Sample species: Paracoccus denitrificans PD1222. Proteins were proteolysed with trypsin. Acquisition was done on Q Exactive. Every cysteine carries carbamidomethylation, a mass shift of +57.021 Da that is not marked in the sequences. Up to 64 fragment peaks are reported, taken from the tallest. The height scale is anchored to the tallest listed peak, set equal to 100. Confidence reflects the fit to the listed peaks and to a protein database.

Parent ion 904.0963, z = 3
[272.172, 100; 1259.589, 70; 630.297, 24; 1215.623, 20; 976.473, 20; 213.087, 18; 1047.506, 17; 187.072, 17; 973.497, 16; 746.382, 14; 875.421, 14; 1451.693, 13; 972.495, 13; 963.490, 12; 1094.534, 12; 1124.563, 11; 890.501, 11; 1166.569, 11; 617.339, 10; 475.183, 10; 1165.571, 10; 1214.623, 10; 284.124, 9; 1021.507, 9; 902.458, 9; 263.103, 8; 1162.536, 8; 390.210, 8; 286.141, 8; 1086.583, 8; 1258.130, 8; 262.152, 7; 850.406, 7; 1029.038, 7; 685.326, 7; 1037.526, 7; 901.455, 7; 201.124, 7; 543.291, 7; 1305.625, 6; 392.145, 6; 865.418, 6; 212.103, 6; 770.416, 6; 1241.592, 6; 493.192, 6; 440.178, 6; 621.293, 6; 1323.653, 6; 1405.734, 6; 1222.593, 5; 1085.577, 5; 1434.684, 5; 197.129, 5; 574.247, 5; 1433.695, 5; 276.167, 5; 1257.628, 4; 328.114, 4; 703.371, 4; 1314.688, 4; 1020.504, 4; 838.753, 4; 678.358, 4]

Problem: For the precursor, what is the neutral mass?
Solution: 2709.267 Da = 3 × (m/z − 1.00728).

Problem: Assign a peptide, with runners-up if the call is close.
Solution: DAVGDALAHLMAGTQPDATEENIQSR, 0.99

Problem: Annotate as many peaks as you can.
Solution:
- b2, 187.07
- internal PD, 213.09
- y2, 262.15
- internal PDA, 284.12
- b3, 286.14
- y3, 390.21
- b5-H2O, 440.18
- y5, 617.34
- y11-H2O^2+, 621.29
- y11^2+, 630.30
- y12-H2O^2+, 685.33
- y6, 746.38
- b9, 850.41
- y7, 875.42
- b10, 963.49
- y8, 976.47
- y9, 1047.51
- b11, 1094.53
- y10, 1162.54
- b12, 1165.57
- b12 M+1, 1166.57
- b13, 1222.59
- y11, 1259.59
- b14-H2O, 1305.63
- b15-H2O, 1433.70
- b15-NH3, 1434.68
- b15, 1451.69
Likely co-fragmented peptide: FDETVEIAMNLGVDPR (2+, m/z 903.44): b2 263.10, y2 272.17, b3 392.15, b4 493.19, y5 543.29, y7 770.42, y8 901.46, y9 972.50, y10 1085.58, y11 1214.62